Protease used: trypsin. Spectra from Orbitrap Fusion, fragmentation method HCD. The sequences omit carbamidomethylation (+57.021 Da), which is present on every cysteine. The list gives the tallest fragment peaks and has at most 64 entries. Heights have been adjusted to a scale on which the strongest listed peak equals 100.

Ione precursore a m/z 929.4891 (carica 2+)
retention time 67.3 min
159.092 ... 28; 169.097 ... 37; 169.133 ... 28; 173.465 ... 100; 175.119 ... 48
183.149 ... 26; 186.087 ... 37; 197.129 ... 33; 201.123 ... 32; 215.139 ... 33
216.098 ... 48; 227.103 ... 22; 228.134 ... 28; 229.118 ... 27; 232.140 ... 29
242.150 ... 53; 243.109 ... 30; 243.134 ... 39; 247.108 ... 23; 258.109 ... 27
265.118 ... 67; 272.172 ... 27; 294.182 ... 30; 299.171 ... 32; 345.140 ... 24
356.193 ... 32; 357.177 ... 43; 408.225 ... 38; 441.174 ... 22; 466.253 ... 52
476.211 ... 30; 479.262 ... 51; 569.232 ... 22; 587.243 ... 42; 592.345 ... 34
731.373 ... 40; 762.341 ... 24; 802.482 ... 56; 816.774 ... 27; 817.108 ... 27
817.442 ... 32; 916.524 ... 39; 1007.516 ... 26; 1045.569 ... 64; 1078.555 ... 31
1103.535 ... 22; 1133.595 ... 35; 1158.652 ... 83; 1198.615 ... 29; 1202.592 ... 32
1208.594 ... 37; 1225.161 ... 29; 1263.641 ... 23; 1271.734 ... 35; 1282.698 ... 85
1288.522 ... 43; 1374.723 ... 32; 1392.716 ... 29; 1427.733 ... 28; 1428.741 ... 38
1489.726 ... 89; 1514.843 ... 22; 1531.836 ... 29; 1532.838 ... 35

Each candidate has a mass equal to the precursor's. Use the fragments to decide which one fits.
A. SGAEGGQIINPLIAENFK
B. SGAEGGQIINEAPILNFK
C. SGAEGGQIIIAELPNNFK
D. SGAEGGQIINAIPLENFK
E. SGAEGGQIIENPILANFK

SGAEGGQIIENPILANFK, choice E. The matched b and y ions number 8 for A, 9 for B, 8 for C, 8 for D and 12 for E.

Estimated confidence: very high, 99%
Fragment ions: 294.18 [y2+]; 408.23 [y3+]; 479.26 [y4+]; 592.35 [y5+]; 802.48 [y7+]; 916.52 [y8+]; 1045.57 [y9+]; 1158.65 [y10+]; 1271.73 [y11+]; 216.10 [b3+]; 345.14 [b4+]; 587.24 [b7+]; 441.17 [b6-H2O+]; 569.23 [b7-H2O+]; 243.11 [int. GGQ]; 258.11 [int. GAE]; 299.17 [int. GQI]; 356.19 [int. GGQI]; 357.18 [int. IEN]